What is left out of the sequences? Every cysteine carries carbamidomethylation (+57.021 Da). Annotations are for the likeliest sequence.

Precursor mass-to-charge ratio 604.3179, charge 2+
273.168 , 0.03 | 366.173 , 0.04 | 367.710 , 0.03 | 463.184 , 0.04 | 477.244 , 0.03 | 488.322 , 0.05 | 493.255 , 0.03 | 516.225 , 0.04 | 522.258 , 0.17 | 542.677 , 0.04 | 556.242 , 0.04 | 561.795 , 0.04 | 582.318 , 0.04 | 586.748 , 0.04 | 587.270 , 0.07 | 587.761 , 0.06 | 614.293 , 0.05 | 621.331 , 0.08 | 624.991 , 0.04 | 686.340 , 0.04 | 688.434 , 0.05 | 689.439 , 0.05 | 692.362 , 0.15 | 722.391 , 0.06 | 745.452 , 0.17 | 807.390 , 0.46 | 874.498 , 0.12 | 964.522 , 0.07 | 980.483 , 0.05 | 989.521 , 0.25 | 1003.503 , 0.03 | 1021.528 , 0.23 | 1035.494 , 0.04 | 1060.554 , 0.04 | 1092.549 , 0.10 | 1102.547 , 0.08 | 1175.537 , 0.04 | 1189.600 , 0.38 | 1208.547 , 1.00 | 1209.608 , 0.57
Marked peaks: 488.322 is y3, 688.434 is y5, 745.452 is y6, 874.498 is y7, 989.521 is y8, 1060.554 is y9, 463.184 is b4
Candidate: FADEGTVVK[hydroxyisobutyryl]R
Confidence in the match: 40%
Neutral mass: 1206.621 Da

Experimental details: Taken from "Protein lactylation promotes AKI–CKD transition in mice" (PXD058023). Species: Mus musculus. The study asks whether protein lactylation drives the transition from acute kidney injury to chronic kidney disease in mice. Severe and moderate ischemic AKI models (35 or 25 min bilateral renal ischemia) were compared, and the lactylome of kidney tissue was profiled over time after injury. Experimental condition: material: kidney. The protein sample was treated with trypsin for digestion. The instrument was timsTOF Pro. The software merged each recognised isotope cluster into one peak at charge 1.